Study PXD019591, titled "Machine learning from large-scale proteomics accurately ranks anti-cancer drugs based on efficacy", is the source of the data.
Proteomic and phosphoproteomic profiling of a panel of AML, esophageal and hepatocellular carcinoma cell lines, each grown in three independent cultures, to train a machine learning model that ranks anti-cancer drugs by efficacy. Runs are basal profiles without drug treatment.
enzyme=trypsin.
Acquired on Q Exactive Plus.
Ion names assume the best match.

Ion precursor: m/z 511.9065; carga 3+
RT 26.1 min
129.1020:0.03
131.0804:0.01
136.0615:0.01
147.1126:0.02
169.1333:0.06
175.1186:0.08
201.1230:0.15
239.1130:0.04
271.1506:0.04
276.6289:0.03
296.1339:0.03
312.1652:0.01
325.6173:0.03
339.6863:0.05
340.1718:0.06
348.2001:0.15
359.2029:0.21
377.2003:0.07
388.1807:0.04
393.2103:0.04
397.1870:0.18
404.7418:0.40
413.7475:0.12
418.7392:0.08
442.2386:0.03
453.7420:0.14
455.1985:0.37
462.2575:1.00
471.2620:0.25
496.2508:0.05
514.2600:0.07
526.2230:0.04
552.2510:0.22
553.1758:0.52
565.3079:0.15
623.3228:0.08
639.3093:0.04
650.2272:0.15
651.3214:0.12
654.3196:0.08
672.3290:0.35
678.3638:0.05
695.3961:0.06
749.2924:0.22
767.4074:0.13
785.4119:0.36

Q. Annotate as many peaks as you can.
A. {"y1+": 147.1126, "y3+": 377.2003, "y4+": 514.2600, "y6+": 672.3290, "y7+": 785.4119, "y7++": 393.2103, "b2+": 271.1506, "b4+": 553.1758, "b5+": 650.2272, "b5++": 325.6173, "b6+": 749.2924, "y1-H2O+": 129.1020, "y4-H2O+": 496.2508, "y6-H2O+": 654.3196, "y7-H2O+": 767.4074, "b3-H3PO4+": 340.1718, "b4-H3PO4+": 455.1985, "b5-H3PO4+": 552.2510, "b5-H3PO4++": 276.6289, "b6-H3PO4+": 651.3214, "int. TH": 239.1130, "int. GTH": 296.1339}

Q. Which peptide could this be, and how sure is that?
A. {"RNS[+79.9663]DPVIGTHTEK": "high, 99%"}

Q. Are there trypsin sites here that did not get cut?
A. The chain stayed uncut after R1, which makes 1.

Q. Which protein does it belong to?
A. SAM domain-containing protein SAMSN-1 (SAMSN1, Q9NSI8), residues 105 to 117.

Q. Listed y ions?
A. y1, y3, y4, y6 and y7.